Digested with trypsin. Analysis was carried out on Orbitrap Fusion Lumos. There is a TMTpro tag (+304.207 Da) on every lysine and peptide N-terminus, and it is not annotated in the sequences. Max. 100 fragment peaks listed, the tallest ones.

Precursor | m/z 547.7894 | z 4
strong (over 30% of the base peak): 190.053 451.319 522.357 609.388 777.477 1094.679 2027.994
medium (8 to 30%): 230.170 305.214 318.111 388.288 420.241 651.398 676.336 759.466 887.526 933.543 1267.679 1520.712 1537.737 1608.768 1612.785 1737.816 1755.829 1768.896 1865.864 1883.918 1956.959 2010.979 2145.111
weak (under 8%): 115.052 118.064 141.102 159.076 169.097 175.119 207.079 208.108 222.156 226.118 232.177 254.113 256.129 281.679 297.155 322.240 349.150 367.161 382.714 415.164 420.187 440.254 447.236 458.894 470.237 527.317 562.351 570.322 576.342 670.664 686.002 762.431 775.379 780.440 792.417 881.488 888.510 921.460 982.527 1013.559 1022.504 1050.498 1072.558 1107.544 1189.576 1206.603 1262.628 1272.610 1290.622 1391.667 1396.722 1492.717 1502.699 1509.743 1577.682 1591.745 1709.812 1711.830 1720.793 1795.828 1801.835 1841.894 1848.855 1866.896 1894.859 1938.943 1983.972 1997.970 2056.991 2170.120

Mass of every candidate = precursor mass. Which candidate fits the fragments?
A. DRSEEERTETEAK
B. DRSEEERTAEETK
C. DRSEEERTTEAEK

C, peptide DRSEEERTTEAEK.

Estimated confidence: 99%
Assignments:
ion	m/z
y2-H2O++	281.679
tag ion	305.214
b1	420.241
y1	451.319
b9+++	470.237
y2-H2O	562.351
b2	576.342
y3	651.398
y4-H2O	762.431
y4	780.440
b4	792.417
y5	881.488
b5	921.460
y6	982.527
a6	1022.504
b6	1050.498
b7-NH3	1189.576
b7	1206.603
y8	1267.679
b8-NH3	1290.622
b9-NH3	1391.667
y9	1396.722
a10	1509.743
b10-NH3	1520.712
b10	1537.737
b11-NH3	1591.745
b11	1608.768
y11	1612.785
a12	1709.812
b12-NH3	1720.793
b12	1737.816
y12	1768.896